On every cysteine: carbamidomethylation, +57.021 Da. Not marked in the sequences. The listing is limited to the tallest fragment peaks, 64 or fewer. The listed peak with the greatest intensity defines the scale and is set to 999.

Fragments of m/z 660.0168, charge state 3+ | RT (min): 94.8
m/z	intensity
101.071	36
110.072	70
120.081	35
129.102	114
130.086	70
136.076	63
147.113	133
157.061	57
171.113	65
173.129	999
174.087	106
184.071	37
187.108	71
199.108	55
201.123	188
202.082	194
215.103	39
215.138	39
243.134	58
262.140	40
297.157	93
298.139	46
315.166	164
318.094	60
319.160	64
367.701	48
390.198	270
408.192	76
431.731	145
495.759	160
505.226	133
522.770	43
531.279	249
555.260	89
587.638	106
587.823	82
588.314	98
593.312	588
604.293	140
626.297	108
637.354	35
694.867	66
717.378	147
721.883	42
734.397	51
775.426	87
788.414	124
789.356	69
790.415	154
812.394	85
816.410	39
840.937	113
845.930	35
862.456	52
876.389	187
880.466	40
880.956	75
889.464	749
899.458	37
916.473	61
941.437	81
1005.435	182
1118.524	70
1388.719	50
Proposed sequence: SIPTHREIQQALVDAGDK
Confidence: 99%
Competing matches: none found
Elemental formula: C84H140N26O29 | Theoretical neutral mass: 1977.0280 Da | Cleavages seen: 14 of 17 | Protein match: Ufm1-specific protease 2 (UFSP2, Q9NUQ7) | Organism: Homo sapiens | Order not fixed by the main ion series: S1-I2, R6-I8
Labelled peaks:
173.129 a2
889.464 y16++
593.312 y16+++
390.198 y4
201.123 b2
790.415 y14++
717.378 y7
604.293 y6
505.226 y5
147.113 y1
788.414 y8
129.102 y1-H2O
840.937 y15++
880.956 y16-NH3++
187.108 VD-CO internal
130.086 y1-NH3
110.072 immonium H
171.113 PT-CO internal
319.160 y3
916.473 y9
243.134 EI internal
199.108 PT internal
734.397 PTHREI internal
522.770 y10++
721.883 y13++
262.140 y2
880.466 y16-H2O++
215.103 VD internal
215.138 EI-CO internal
101.071 immonium Q

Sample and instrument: Source organism: Homo sapiens. Proteins were cut into peptides with trypsin. Tandem mass spectra were obtained by HCD.